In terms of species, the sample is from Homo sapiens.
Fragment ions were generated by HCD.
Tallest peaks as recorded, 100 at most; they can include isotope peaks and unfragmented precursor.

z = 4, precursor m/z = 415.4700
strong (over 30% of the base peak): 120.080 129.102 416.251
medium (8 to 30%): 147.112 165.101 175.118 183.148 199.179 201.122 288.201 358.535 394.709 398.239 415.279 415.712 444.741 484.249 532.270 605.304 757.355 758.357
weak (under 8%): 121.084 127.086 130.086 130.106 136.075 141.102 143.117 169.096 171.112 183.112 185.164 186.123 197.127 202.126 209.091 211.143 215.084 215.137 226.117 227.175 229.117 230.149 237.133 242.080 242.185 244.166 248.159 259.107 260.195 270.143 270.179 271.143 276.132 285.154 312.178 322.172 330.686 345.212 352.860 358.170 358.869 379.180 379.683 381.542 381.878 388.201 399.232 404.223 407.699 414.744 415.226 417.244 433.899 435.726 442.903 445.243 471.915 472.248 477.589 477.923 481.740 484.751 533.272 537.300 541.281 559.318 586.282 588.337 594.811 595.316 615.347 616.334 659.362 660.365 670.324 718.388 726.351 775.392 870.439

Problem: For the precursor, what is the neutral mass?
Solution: 1657.851 Da; that is (m/z − 1.00728) times 4.

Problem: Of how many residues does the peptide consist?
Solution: Residues: 14.

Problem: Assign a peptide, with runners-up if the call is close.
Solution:
  DLNKDGKLDKDEIR (secure, 99%)

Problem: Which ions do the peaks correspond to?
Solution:
y1 175.12
a2 201.12
a2 isotope 202.13
b2 229.12
y2 288.20
y5-NH3 2+ 322.17
y5 2+ 330.69
internal NKD 358.17
y9 3+ 358.54
y9 3+ isotope 358.87
y6 2+ 388.20
y3-H2O 399.23
y3 417.24
y7 2+ 444.74
y7 2+ isotope 445.24
y12 3+ 477.59
y12 3+ isotope 477.92
y4 532.27
y4 isotope 533.27
y9 2+ 537.30
b5 586.28
y10 2+ 594.81
y10 2+ isotope 595.32
y5 660.37
y6 775.39

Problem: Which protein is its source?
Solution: Reticulocalbin-1 (RCN1, Q15293), residues 257 to 270.